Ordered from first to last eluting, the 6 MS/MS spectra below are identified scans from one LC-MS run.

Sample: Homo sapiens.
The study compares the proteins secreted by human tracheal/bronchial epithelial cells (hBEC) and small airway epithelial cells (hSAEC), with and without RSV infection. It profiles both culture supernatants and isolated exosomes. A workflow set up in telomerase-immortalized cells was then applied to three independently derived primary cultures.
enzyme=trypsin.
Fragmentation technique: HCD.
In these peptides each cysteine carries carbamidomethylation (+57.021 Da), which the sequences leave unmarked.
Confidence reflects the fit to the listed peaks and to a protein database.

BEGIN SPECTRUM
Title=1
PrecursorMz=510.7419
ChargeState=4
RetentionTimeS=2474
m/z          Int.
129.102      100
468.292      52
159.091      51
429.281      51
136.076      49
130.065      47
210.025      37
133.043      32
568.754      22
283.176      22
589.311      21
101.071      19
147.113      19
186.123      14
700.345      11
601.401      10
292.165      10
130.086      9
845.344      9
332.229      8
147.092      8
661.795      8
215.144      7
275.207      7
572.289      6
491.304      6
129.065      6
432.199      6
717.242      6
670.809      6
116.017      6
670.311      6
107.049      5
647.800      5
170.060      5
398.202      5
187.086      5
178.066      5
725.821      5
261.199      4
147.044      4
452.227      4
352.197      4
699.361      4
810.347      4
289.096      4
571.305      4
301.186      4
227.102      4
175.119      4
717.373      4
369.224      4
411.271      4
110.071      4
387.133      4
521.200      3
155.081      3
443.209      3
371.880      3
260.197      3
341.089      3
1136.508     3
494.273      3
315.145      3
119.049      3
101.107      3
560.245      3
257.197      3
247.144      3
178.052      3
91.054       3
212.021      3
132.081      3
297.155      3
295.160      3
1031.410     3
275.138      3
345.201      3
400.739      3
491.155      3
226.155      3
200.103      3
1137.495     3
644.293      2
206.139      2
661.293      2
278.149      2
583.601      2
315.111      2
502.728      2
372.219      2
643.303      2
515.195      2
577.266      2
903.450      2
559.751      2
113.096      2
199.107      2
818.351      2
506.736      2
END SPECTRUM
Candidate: YKKPECQSDWQCPGKK picked at isotope +1 [90%]
Elemental formula: C88H135N25O27S2
Calculated monoisotopic mass: 2037.9401 Da
Explained intensity: 57%
Observed mass: 2038.938 Da (M+1 peak)
Ion assignments: 101.07: imm Q, 101.11: imm K, 129.10: y1-H2O, 130.09: y1-NH3, 133.04: imm C(cam), 136.08: imm Y, 147.11: y1, 159.09: imm W, 215.14: y4²⁺, 257.20: y2-H2O, 275.14: b2-NH3, 275.21: y2, 283.18: int. PGK, 292.17: b2, 295.16: y5²⁺, 315.11: int. CPG, 332.23: y3, 387.13: int. PEC, 411.27: y4-H2O, 429.28: y4, 443.21: int. CPGK, 452.23: y7²⁺, 491.16: int. CQSD, 502.73: b8-NH3²⁺, 515.20: int. PECQ, 559.75: b9-H2O²⁺, 560.25: b9-NH3²⁺, 568.75: b9²⁺, 572.29: y5-NH3, 589.31: y5, 661.80: b10²⁺, 700.35: y6-NH3, 717.37: y6, 725.82: b11²⁺, 810.35: y13²⁺, 903.45: y7, 1136.51: b9

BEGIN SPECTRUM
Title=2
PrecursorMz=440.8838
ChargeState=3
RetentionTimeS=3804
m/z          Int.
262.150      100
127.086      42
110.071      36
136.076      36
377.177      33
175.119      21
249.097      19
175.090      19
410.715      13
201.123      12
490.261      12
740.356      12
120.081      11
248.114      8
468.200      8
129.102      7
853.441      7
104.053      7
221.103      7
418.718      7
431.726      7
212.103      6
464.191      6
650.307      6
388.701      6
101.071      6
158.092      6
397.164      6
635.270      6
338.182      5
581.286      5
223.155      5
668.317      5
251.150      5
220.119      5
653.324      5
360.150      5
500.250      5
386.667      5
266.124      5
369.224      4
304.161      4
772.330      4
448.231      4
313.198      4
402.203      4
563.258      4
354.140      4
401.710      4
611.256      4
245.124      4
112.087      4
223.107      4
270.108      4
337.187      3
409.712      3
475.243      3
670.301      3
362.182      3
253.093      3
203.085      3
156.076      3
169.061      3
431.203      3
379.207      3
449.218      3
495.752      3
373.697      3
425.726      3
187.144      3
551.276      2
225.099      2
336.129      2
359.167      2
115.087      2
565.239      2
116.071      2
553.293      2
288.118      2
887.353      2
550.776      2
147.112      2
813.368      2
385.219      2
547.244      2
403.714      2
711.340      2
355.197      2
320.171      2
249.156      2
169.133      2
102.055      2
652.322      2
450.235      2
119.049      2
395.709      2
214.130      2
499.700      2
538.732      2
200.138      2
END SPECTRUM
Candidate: AMQHISYLN(+0.98)SR [99%]
Elemental formula: C56H89N17O18S
Calculated monoisotopic mass: 1319.6292 Da
Error: +0.3 ppm
Explained intensity: 57%
Observed mass: 1319.630 Da
Ion assignments: 101.07: imm Q, 104.05: imm M, 110.07: imm H, 112.09: imm R-NH3, 136.08: imm Y, 158.09: y1-NH3, 175.09: a2, 175.12: y1, 201.12: int. IS, 203.09: b2, 223.16: int. HI-CO, 245.12: y2-NH3, 251.15: int. HI, 262.15: y2, 266.12: int. QH, 320.17: int. HIS-H2O, 338.18: int. HIS, 359.17: y3-H2O, 360.15: y3-NH3, 377.18: y3, 379.21: int. QHI, 397.16: int. MQH, 468.20: b4, 490.26: y4, 495.75: y8²⁺, 550.78: y9-H2O²⁺, 551.28: y9-H2O²⁺ isotope, 553.29: a5, 581.29: b5, 650.31: b6-H2O, 653.32: y5, 668.32: b6, 740.36: y6, 813.37: b7-H2O, 853.44: y7

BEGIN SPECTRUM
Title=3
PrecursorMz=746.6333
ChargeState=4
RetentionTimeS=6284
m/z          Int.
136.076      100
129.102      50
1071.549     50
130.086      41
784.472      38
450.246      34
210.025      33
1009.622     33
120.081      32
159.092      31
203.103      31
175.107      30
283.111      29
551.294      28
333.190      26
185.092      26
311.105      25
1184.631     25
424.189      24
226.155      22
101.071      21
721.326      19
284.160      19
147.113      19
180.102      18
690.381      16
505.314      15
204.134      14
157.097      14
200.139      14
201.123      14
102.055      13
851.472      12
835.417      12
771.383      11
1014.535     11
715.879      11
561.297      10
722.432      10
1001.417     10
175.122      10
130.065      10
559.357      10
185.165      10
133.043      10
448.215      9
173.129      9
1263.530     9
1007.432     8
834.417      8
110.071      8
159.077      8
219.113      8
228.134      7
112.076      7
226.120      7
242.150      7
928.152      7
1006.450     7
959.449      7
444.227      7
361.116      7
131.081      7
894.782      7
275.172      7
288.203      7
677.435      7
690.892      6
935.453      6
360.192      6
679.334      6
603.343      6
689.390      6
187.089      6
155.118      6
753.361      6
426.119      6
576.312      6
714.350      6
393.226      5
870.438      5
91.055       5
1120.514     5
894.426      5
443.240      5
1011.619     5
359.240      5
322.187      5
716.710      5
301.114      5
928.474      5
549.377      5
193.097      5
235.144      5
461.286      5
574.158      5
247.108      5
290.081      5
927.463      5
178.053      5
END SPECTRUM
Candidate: TTVYQGHTALLQCEAQGDPKPLIQWK picked at isotope +1 [90%]
Elemental formula: C133H208N36O40S
Calculated monoisotopic mass: 2981.5069 Da
Explained intensity: 42%
Observed mass: 2982.504 Da (M+1 peak)
Ion assignments: 101.07: imm Q, 102.06: imm E, 110.07: imm H, 129.10: y1-H2O, 130.09: y1-NH3, 133.04: imm C(cam), 136.08: imm Y, 147.11: y1, 159.09: imm W, 175.11: a2, 185.09: b2-H2O, 203.10: b2, 284.16: b3-H2O, 301.11: int. QGD, 333.19: y2, 361.12: int. CEA, 443.24: y3-H2O, 444.23: y3-NH3, 505.31: y8²⁺, 549.38: int. PKPLI, 677.44: int. PKPLIQ, 690.89: y12²⁺, 784.47: y6, 835.42: y14²⁺, 927.46: y24³⁺, 959.45: b9, 1009.62: y8

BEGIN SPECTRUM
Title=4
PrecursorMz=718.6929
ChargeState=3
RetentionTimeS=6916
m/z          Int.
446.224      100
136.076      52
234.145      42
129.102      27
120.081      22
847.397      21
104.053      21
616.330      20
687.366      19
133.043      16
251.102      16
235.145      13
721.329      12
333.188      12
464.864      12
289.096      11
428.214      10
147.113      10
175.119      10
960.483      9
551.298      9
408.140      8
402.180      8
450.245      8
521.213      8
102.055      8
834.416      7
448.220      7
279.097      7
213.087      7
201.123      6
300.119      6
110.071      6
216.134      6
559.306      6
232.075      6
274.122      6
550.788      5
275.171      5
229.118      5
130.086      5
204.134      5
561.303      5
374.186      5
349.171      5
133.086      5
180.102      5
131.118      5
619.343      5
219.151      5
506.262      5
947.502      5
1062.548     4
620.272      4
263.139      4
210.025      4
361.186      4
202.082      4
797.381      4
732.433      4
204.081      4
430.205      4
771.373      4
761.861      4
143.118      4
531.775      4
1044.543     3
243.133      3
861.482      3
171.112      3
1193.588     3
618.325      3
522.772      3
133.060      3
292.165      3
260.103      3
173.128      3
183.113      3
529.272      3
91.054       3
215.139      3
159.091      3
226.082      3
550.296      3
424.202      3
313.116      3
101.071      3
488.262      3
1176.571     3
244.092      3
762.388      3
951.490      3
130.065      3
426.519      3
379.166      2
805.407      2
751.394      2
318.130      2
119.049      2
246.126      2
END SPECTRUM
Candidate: VYKDLLENSMLCAGIPDSK picked at isotope +1 [90%]
Elemental formula: C93H153N23O31S2
Calculated monoisotopic mass: 2152.0544 Da
Explained intensity: 65%
Observed mass: 2153.057 Da (M+1 peak)
Ion assignments: 102.06: imm E, 104.05: imm M, 129.10: y1-H2O, 130.09: y1-NH3, 133.04: imm C(cam), 136.08: imm Y, 143.12: int. GI-CO, 147.11: y1, 171.11: int. GI, 201.12: int. DL-CO, 202.08: int. NS, 204.08: int. CA-CO, 213.09: int. PD, 215.14: int. LE-CO, 216.13: y2-H2O, 226.08: int. EN-H2O, 229.12: int. DL, 232.08: int. CA, 234.15: y2, 235.15: a2, 243.13: int. LE, 244.09: int. EN, 246.13: int. LC-CO, 263.14: b2, 274.12: int. LC, 289.10: int. CAG, 292.17: int. YK, 300.12: int. PDS, 349.17: y3, 402.18: int. LCAG, 424.20: y8²⁺, 428.21: y4-H2O, 446.22: y4, 488.26: b8²⁺, 506.26: b4, 522.77: b9-H2O²⁺, 531.78: b9²⁺, 559.31: y5, 616.33: y6, 619.34: b5, 687.37: y7, 732.43: b6, 847.40: y8, 960.48: y9, 1044.54: b9-H2O, 1062.55: b9, 1176.57: b10-NH3, 1193.59: b10

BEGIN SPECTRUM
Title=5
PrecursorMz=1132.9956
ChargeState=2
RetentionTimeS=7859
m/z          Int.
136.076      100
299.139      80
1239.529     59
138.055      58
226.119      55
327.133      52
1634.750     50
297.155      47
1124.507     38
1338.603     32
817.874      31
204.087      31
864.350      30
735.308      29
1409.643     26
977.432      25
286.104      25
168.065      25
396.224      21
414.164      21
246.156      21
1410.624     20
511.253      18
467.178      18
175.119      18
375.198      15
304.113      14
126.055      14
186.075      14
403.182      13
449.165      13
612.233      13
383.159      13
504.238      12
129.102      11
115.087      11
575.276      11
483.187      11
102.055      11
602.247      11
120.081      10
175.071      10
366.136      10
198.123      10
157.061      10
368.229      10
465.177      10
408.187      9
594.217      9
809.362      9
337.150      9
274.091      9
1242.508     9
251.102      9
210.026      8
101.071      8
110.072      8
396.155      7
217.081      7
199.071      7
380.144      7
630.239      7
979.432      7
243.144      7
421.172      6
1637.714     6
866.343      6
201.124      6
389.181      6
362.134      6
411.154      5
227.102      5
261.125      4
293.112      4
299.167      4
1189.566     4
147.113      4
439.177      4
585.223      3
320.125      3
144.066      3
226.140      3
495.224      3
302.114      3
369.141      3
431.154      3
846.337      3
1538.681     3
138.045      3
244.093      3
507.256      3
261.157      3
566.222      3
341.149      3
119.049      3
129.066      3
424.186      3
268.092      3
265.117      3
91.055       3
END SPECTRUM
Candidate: YYSSEPQAVDFLECAEEAR picked at isotope +1 [90%]
Elemental formula: C98H142N24O36S
Calculated monoisotopic mass: 2262.9739 Da
Explained intensity: 68%
Observed mass: 2263.977 Da (M+1 peak)
Ion assignments: 101.07: imm Q, 102.06: imm E, 120.08: imm F, 136.08: imm Y, 157.06: int. SS-H2O, 175.07: int. SS, 175.12: y1, 198.12: int. PQ-CO, 199.07: int. SE-H2O, 217.08: int. SE, 226.12: int. PQ, 227.10: int. EP, 246.16: y2, 251.10: int. YS, 286.10: int. SSE-H2O, 297.16: int. PQA, 299.14: a2, 304.11: int. SSE, 327.13: b2, 375.20: y3, 396.16: b3-H2O, 396.22: int. PQAV, 414.16: b3, 467.18: int. YSSE, 483.19: b4-H2O, 504.24: y4, 511.25: int. PQAVD, 575.28: y5, 602.25: a5, 612.23: b5-H2O, 630.24: b5, 735.31: y6, 809.36: y14-NH3²⁺, 817.87: y14²⁺, 846.34: y7-H2O, 864.35: y7, 977.43: y8, 1124.51: y9, 1239.53: y10, 1338.60: y11, 1409.64: y12, 1634.75: y14

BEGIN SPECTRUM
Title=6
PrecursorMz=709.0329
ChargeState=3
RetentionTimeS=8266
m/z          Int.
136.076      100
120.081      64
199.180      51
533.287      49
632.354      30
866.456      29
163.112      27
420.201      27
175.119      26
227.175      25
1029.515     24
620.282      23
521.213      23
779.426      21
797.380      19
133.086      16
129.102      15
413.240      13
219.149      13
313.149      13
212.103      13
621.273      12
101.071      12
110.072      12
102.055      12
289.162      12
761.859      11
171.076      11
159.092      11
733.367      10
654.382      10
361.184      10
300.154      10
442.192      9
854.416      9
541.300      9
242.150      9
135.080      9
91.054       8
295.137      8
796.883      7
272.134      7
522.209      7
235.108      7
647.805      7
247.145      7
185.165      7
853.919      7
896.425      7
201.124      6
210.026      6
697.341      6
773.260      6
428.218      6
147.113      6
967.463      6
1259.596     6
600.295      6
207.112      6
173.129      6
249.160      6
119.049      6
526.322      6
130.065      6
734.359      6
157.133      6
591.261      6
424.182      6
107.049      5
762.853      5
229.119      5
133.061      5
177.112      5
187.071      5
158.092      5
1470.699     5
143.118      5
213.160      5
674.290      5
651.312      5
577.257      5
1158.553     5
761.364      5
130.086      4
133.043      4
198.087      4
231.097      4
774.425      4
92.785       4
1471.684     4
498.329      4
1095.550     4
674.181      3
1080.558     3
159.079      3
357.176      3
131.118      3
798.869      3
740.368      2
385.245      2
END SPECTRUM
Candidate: LIADLQPNTEYSFVLMNR picked at isotope +1 [90%]
Elemental formula: C95H150N24O29S
Calculated monoisotopic mass: 2123.0721 Da
Explained intensity: 60%
Observed mass: 2124.077 Da (M+1 peak)
Ion assignments: 101.07: imm Q, 102.06: imm E, 120.08: imm F, 136.08: imm Y, 158.09: y1-NH3, 175.12: y1, 185.17: int. VL-CO, 187.07: int. AD, 199.18: a2, 201.12: int. DL-CO, 207.11: int. SF-CO, 212.10: int. PN, 213.16: int. VL, 219.15: int. FV-CO, 227.18: b2, 229.12: int. DL, 231.10: int. TE, 235.11: int. SF, 242.15: int. LQ, 247.15: int. FV, 272.13: y2-NH3, 289.16: y2, 295.14: int. PNT-H2O, 300.15: int. IAD, 313.15: int. PNT, 357.18: int. DLQ, 385.25: a4, 413.24: b4, 420.20: y3, 442.19: int. PNTE, 498.33: a5, 526.32: b5, 533.29: y4, 632.35: y5, 654.38: b6, 779.43: y6, 866.46: y7, 1029.52: y8, 1158.55: y9, 1259.60: y10, 1470.70: y12